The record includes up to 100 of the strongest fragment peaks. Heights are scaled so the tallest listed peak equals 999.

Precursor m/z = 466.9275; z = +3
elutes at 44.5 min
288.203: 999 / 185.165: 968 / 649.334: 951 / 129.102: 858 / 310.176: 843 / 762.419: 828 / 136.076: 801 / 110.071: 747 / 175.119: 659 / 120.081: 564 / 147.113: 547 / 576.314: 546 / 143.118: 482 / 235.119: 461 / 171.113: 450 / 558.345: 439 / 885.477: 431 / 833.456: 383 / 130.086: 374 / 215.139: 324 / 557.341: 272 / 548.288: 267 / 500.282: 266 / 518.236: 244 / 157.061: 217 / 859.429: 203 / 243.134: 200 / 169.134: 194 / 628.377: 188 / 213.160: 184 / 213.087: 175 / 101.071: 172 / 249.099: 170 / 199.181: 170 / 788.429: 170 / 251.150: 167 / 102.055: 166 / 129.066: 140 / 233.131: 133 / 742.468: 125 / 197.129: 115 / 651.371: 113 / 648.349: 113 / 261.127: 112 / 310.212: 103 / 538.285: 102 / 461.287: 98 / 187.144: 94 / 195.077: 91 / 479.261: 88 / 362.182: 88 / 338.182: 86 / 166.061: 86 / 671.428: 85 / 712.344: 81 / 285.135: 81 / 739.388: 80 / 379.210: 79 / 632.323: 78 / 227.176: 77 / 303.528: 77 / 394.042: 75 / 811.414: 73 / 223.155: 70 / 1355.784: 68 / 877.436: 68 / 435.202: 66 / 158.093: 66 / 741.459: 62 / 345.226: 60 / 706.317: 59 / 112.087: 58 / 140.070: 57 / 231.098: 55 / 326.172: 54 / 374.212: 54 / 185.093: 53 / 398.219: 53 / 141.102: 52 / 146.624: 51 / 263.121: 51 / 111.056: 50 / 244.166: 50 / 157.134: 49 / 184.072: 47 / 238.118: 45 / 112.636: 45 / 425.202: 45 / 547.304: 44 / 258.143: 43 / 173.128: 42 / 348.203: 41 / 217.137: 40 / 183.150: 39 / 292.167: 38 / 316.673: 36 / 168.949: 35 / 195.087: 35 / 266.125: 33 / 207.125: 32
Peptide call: VLETAPHILDYK
ID confidence: 0.99
PTMs: none
Chemical formula: C65H103N15O19
Theoretical neutral mass: 1397.7555 Da
Backbone bonds with an ion: 8 of 11
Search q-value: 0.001
Protein match: Rna-binding protein musashi-related (A0A3Q0KQN1)
Residues: 135-146
Species: Schistosoma mansoni
Measured neutral mass: 1397.761 Da
Order not shown by the fragments: V1-L2, E3-A5
Fragment matches: {"a2+": 185.165, "y1-H2O+": 129.102, "y2+": 310.176, "imm Y": 136.076, "imm H": 110.071, "y1+": 147.113, "internal PHILD": 576.314, "y7+": 885.477, "y1-NH3+": 130.086, "b2+": 213.160, "y6+": 788.429, "imm E": 102.055, "y5+": 651.371, "y4+": 538.285, "internal PHIL": 461.287, "internal HILD": 479.261, "y3+": 425.202, "internal PHI": 348.203, "y2-H2O+": 292.167}

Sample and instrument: Sample origin: Schistosoma mansoni. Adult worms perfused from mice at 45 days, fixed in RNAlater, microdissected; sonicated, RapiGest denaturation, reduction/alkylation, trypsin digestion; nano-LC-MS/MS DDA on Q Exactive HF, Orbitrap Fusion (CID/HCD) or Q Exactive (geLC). Experimental condition: material: esophageal fragment; time: adult, 45 days after mouse infection. Peptides were produced with trypsin as the protease.